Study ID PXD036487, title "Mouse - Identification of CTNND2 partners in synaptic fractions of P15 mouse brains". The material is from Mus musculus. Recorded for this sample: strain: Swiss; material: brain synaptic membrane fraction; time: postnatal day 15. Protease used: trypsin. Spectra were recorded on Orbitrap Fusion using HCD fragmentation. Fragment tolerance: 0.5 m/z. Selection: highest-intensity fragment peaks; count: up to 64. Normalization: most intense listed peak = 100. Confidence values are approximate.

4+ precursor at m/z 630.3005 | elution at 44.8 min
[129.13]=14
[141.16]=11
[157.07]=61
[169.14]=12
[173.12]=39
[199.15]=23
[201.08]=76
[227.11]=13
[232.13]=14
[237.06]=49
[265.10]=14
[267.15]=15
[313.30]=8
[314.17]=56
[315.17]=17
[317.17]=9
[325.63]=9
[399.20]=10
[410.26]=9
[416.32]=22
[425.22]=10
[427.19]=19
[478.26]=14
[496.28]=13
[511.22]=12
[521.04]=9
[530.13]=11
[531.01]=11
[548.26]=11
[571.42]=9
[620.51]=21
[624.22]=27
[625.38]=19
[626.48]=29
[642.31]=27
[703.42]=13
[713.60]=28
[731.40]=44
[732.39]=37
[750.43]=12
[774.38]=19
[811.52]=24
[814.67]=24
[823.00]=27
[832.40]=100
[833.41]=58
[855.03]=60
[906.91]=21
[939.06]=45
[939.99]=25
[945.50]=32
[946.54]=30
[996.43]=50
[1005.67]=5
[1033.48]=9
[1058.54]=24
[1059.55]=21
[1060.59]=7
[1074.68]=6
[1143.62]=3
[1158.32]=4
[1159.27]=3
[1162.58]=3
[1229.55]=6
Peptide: QNAISQPASGSTFSHHSMVSM(+15.99)LGK
Probability correct: 70%
Not ruled out: QNAISQPASGSTFSHHSM(+15.99)VSMLGK (confidence 25%)
The peaks do not settle the modification site.
Neutral mass: 2517.173 Da
Peaks accounted for under the best match:
| m/z | ion |
|---|---|
| 855.03 | y16++ |
| 314.17 | b3 |
| 939.06 | y18++ |
| 642.31 | b6 |
| 624.22 | b6-H2O |
| 811.52 | y15++ |
| 427.19 | b4 |
| 129.13 | y1-H2O |
| 496.28 | b5-H2O |
| 399.20 | a4 |
| 317.17 | y3 |
| 410.26 | b4-NH3 |
| 325.63 | y6++ |
| 1229.55 | y11 |
| 1005.67 | y9 |
| 1158.32 | b22++ |